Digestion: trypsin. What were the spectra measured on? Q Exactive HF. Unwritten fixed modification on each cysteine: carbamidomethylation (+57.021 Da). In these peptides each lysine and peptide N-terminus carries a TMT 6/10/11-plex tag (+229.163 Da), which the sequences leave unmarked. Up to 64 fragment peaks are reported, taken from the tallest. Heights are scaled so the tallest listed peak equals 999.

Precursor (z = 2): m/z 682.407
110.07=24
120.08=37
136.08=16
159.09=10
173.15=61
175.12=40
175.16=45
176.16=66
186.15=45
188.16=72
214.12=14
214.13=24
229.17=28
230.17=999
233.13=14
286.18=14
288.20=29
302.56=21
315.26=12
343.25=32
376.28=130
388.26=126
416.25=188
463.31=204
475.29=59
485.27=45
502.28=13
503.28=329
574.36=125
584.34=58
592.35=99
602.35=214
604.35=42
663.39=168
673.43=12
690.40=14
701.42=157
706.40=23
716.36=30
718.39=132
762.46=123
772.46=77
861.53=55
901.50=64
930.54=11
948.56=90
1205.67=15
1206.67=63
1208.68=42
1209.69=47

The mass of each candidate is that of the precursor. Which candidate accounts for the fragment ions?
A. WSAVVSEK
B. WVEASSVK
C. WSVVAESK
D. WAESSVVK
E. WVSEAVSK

Choice C, WSVVAESK. b and y ions matched: 7 for A, 3 for B, 13 for C, 3 for D and 7 for E.

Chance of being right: 99%
Peak labels: 159.09 is imm. W; 230.17 is tag ion; 286.18 is internal SVV; 376.28 is y1; 388.26 is a1; 416.25 is b1; 463.31 is y2; 475.29 is a2; 485.27 is b2-H2O; 503.28 is b2; 574.36 is a3; 584.34 is b3-H2O; 592.35 is y3; 602.35 is b3; 663.39 is y4; 673.43 is a4; 701.42 is b4; 762.46 is y5; 772.46 is b5; 861.53 is y6; 901.50 is b6; 930.54 is y7-H2O; 948.56 is y7